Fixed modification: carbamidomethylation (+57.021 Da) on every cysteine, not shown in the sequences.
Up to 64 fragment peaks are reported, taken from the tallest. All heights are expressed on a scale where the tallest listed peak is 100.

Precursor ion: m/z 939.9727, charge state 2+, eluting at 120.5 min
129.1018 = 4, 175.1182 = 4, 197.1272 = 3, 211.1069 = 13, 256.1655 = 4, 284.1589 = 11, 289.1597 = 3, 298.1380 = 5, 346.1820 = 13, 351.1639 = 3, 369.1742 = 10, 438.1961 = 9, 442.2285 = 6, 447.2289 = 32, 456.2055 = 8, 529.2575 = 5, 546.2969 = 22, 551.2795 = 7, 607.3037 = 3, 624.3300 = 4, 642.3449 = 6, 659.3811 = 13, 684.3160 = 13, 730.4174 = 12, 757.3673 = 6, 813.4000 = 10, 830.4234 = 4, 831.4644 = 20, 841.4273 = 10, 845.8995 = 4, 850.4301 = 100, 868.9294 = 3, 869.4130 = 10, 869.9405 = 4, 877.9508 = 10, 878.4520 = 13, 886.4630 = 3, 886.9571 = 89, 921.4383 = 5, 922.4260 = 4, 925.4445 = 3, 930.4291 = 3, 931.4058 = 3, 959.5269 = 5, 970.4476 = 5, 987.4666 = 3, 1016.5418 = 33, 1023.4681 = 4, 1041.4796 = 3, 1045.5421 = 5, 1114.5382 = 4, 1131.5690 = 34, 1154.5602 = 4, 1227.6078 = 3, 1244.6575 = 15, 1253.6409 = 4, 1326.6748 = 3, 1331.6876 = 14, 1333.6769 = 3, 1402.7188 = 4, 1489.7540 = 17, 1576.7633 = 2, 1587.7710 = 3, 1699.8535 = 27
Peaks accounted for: 175.1182 -> y1, 289.1597 -> y3, 346.1820 -> y4, 447.2289 -> y5, 546.2969 -> y6, 659.3811 -> y7, 730.4174 -> y8, 831.4644 -> y9, 959.5269 -> y10, 1016.5418 -> y11, 1131.5690 -> y12, 1244.6575 -> y13, 1331.6876 -> y14, 1402.7188 -> y15, 1489.7540 -> y16, 1114.5382 -> y12-NH3
Possible identities:
  (ac)-M(ox)LSSASLDGQTALVTGGGR (prob. 90%)
Mods: acetylation on the N-terminus and oxidation on M1
Monoisotopic mass: 1877.9153 Da
Matched intensity: 35%
Bonds covered: 15 of 18
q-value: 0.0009
Measured neutral mass: 1877.931 Da

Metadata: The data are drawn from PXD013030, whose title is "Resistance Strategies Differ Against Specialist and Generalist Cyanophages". Recorded for this sample: organism: Synechococcus; treatment: cyanophage infection. Digestion of the proteins employed trypsin. Fragment spectra were generated by HCD and measured on Q Exactive.